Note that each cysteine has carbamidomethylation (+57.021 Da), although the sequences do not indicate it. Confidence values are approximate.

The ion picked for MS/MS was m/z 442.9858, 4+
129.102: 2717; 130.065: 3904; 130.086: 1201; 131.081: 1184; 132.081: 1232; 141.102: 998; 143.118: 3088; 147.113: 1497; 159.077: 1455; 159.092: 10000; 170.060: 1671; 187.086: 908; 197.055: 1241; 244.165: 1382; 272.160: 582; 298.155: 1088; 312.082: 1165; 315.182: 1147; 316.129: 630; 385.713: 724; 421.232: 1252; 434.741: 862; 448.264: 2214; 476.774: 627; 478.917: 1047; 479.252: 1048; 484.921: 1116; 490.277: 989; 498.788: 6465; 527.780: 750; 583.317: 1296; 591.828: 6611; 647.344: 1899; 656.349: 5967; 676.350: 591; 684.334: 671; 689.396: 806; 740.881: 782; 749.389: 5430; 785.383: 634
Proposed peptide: TGLWEWTTTRRHPK (confident, 99%)
Molecular formula: C80H121N25O21; Backbone bonds with an ion: 8 of 13; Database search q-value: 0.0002; Protein match: 60 kDa SS-A/Ro ribonucleoprotein homolog (LOC113494479, A0A7E5VK22); Precursor neutral mass: 1767.914 Da; Residues whose order the peaks leave open: T1-G2, T8-H12
What each peak is:
129.102: 2717 = y1-H2O; 130.065: 3904 = ?; 130.086: 1201 = y1-NH3; 131.081: 1184 = a2; 132.081: 1232 = ?; 141.102: 998 = ?; 143.118: 3088 = ?; 147.113: 1497 = y1; 159.077: 1455 = b2; 159.092: 10000 = W immonium; 170.060: 1671 = ?; 187.086: 908 = ?; 197.055: 1241 = ?; 244.165: 1382 = y2; 272.160: 582 = b3; 298.155: 1088 = ?; 312.082: 1165 = ?; 315.182: 1147 = ?; 316.129: 630 = internal WE; 385.713: 724 = ?; 421.232: 1252 = ?; 434.741: 862 = ?; 448.264: 2214 = y7^2+; 476.774: 627 = ?; 478.917: 1047 = ?; 479.252: 1048 = ?; 484.921: 1116 = ?; 490.277: 989 = y8-NH3^2+; 498.788: 6465 = y8^2+; 527.780: 750 = ?; 583.317: 1296 = y9-NH3^2+; 591.828: 6611 = y9^2+; 647.344: 1899 = y10-H2O^2+; 656.349: 5967 = y10^2+; 676.350: 591 = ?; 684.334: 671 = ?; 689.396: 806 = ?; 740.881: 782 = y11-NH3^2+; 749.389: 5430 = y11^2+; 785.383: 634 = ?

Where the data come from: The biological material was derived from Trichoplusia ni. Recorded for this sample: strain: High Five cells; material: purified recombinant human UBR4/KCMF1/CALM1 complex with copurified insect proteins; extract: HisTrap affinity and size-exclusion purification. Protease used: trypsin. Fragmentation: HCD; instrument: Orbitrap Exploris 480.